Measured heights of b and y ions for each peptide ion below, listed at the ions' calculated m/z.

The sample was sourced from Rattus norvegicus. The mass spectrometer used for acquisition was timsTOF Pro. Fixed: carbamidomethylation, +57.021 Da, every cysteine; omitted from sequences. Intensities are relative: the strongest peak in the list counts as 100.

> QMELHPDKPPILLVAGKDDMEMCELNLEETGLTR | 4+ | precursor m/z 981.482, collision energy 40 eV
276.167, 29 <y2>
389.251, 33 <y3>
446.272, 100 <y4>
516.770, 70 <y9²⁺>
547.320, 78 <y5>
573.312, 100 <y10²⁺>
639.292, 34 <b5>
676.362, 78 <y6>
756.916, 40 <b13²⁺>
783.369, 47 <y13²⁺>
805.405, 34 <y7>
806.450, 45 <b14²⁺>
841.969, 76 <b15²⁺>
918.489, 46 <y8>
1032.532, 54 <y9>
1120.995, 46 <y19²⁺>
1145.616, 31 <y10>
1156.514, 49 <y20²⁺>
1179.595, 59 <b21²⁺>
1206.048, 58 <y21²⁺>
1245.115, 66 <b22²⁺>
1274.659, 9 <y11>

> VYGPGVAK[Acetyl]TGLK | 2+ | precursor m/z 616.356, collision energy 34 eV
263.139, 35 <b2>
317.218, 33 <y3>
320.160, 23 <b3>
418.266, 23 <y4>
474.235, 25 <b5>
573.303, 44 <b6>
588.372, 45 <y5>
644.340, 20 <b7>
659.409, 93 <y6>
758.477, 20 <y7>
814.446, 7 <b8>
815.499, 83 <y8>
912.551, 24 <y9>
915.493, 14 <b9>
969.573, 100 <y10>
972.515, 20 <b10>
1132.636, 21 <y11>

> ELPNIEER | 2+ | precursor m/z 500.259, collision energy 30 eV
243.134, 5 <b2>
304.162, 15 <y2>
433.204, 21 <y3>
454.230, 12 <b4>
546.288, 39 <y4>
660.331, 35 <y5>
757.384, 100 <y6>
870.468, 5 <y7>

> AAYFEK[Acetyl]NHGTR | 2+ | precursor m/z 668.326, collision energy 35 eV
306.145, 46 <b3>
333.188, 44 <y3>
470.247, 74 <y4>
582.256, 51 <b5>
584.290, 56 <y5>
754.395, 100 <y6>
866.404, 45 <b7>
883.438, 26 <y7>
1030.506, 33 <y8>
1161.532, 20 <b10>
1193.570, 64 <y9>

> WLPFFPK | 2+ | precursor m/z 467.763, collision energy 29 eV
244.166, 100 <y2>
391.234, 37 <y3>
538.302, 55 <y4>
635.355, 86 <y5>
691.360, 60 <b5>
748.439, 57 <y6>

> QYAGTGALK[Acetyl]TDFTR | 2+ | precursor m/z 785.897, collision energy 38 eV
276.167, 51 <y2>
292.129, 59 <b2>
420.188, 35 <b4>
423.235, 64 <y3>
521.235, 36 <b5>
538.262, 62 <y4>
578.257, 35 <b6>
639.310, 43 <y5>
649.294, 78 <b7>
762.378, 42 <b8>
809.415, 68 <y6>
922.499, 92 <y7>
993.536, 42 <y8>
1033.531, 25 <b10>
1050.558, 100 <y9>
1151.605, 29 <y10>
1208.627, 41 <y11>
1279.664, 60 <y12>
1295.627, 69 <b12>
1442.727, 24 <y13>

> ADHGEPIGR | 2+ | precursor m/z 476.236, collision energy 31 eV
232.140, 2 <y2>
324.130, 15 <b3>
345.224, 4 <y3>
381.152, 8 <b4>
442.277, 65 <y4>
510.194, 11 <b5>
571.320, 21 <y5>
607.247, 3 <b6>
628.341, 100 <y6>
720.331, 2 <b7>
765.400, 11 <y7>
777.353, 3 <b8>
880.427, 3 <y8>

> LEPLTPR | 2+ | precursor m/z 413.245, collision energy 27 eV
272.172, 32 <y2>
373.219, 70 <y3>
486.303, 85 <y4>
583.356, 100 <y5>
651.371, 27 <b6>
712.399, 30 <y6>

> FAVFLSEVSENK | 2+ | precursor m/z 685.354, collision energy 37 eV
219.113, 6 <b2>
261.156, 30 <y2>
318.181, 58 <b3>
390.198, 34 <y3>
477.230, 100 <y4>
576.299, 34 <y5>
578.334, 28 <b5>
705.341, 51 <y6>
792.373, 30 <y7>
893.477, 24 <b8>
905.457, 35 <y8>
1052.526, 31 <y9>
1151.594, 14 <y10>

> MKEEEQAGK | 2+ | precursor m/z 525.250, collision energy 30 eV
389.185, 37 <b3>
403.230, 19 <y4>
532.273, 7 <y5>
661.315, 42 <y6>
790.358, 100 <y7>
846.366, 55 <b7>
918.453, 35 <y8>